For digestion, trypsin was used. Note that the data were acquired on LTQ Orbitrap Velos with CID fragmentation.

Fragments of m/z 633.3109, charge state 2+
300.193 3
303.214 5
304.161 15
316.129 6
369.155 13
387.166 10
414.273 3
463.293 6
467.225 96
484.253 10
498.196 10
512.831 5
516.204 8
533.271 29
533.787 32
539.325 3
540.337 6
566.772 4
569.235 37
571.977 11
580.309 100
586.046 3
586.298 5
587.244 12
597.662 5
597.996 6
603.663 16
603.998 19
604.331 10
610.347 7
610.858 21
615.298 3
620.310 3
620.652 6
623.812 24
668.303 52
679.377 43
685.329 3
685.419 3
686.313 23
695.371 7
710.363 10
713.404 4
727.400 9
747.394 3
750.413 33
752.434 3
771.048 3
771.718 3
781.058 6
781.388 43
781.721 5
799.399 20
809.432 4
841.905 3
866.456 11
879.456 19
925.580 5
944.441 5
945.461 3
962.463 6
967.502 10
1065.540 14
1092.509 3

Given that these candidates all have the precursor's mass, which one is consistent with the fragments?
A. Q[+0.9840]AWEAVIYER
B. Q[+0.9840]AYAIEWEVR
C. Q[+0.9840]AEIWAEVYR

Option A, Q[+0.9840]AWEAVIYER.

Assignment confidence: 0.99
Peaks accounted for: 304.161 y2+, 467.225 y3+, 580.309 y4+, 679.377 y5+, 750.413 y6+, 879.456 y7+, 1065.540 y8+, 533.271 y8++, 387.166 b3+, 516.204 b4+, 587.244 b5+, 686.313 b6+, 799.399 b7+, 962.463 b8+, 369.155 b3-H2O+, 498.196 b4-H2O+, 569.235 b5-H2O+, 668.303 b6-H2O+, 781.388 b7-H2O+, 316.129 int(WE)